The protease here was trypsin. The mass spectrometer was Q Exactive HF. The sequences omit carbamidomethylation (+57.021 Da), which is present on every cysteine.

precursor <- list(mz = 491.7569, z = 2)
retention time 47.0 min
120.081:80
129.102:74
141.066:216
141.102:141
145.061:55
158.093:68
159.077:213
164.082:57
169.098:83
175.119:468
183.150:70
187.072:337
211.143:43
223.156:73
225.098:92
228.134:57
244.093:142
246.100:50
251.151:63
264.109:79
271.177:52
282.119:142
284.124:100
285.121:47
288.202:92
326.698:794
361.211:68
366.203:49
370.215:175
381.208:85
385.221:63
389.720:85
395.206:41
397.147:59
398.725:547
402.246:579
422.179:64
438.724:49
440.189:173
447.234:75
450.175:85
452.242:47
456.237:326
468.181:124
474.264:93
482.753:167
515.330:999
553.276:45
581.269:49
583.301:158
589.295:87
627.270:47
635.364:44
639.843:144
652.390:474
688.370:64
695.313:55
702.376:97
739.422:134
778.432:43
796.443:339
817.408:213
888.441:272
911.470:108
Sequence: ADGSHINIR (prob. 99%)
PTMs: none
Elemental formula: C40H67N15O14
Precursor mass error: +0.1 ppm
Intensity explained: 76%
Bonds covered: 8 of 8
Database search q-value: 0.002
Cleavage: one end was not made by the enzyme
Order taken from the database: none
Assignments:
* 515.33 = y4
* 326.70 = y5++
* 402.25 = y3
* 398.73 = y7++
* 652.39 = y5
* 175.12 = y1
* 796.44 = y7
* 187.07 = b2
* 456.24 = y8++
* 159.08 = a2
* 370.22 = y6++
* 440.19 = a5
* 482.75 = parent-H2O++
* 282.12 = GSH internal
* 244.09 = b3
* 739.42 = y6
* 468.18 = b5
* 911.47 = y8
* 225.10 = SH internal
* 288.20 = y2
* 450.18 = b5-H2O
* 389.72 = y7-H2O++
* 264.11 = GSH-H2O internal
* 447.23 = y8-H2O++
* 223.16 = HI-CO internal
* 158.09 = y1-NH3
* 361.21 = y6-H2O++
* 251.15 = HI internal
* 385.22 = y3-NH3
* 397.15 = DGSH internal
* 228.13 = IN internal
* 145.06 = GS internal
* 695.31 = b7
* 271.18 = y2-NH3
* 581.27 = b6
* 553.28 = a6
* 635.36 = y5-NH3
* 778.43 = y7-H2O
* 395.21 = GSHI internal